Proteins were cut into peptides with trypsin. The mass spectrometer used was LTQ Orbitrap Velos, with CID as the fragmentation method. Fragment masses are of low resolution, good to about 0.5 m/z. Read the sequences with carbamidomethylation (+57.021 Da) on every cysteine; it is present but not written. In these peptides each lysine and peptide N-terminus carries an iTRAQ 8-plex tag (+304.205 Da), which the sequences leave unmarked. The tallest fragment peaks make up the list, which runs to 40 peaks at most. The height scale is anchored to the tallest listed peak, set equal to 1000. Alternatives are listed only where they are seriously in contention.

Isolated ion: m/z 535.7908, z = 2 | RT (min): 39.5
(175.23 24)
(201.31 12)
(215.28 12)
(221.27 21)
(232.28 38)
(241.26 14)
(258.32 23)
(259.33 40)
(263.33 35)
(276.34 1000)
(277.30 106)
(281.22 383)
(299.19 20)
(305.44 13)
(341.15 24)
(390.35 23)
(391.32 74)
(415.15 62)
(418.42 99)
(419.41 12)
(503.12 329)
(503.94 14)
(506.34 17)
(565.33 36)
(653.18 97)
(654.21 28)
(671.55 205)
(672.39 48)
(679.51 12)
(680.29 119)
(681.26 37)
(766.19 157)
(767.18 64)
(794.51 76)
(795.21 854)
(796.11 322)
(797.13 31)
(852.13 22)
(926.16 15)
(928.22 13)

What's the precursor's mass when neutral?
Computed: 1069.567 Da. Method: (m/z − 1.00728) × 2.

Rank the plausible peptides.
SSSSAATR [high, 85%]

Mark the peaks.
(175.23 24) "y(1)"
(201.31 12) "none"
(215.28 12) "none"
(221.27 21) "none"
(232.28 38) "none"
(241.26 14) "none"
(258.32 23) "y(2)-18"
(259.33 40) "y(2)-17"
(263.33 35) "none"
(276.34 1000) "y(2)"
(277.30 106) "none"
(281.22 383) "none"
(299.19 20) "none"
(305.44 13) "none"
(341.15 24) "none"
(390.35 23) "none"
(391.32 74) "none"
(415.15 62) "none"
(418.42 99) "y(4)"
(419.41 12) "y(4) iso1"
(503.12 329) "none"
(503.94 14) "none"
(506.34 17) "none"
(565.33 36) "none"
(653.18 97) "b(4)"
(654.21 28) "b(4) iso1"
(671.55 205) "none"
(672.39 48) "none"
(679.51 12) "none"
(680.29 119) "none"
(681.26 37) "none"
(766.19 157) "none"
(767.18 64) "none"
(794.51 76) "none"
(795.21 854) "b(6)"
(796.11 322) "b(6) iso1"
(797.13 31) "none"
(852.13 22) "none"
(926.16 15) "none"
(928.22 13) "none"

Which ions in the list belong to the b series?
b4 and b6.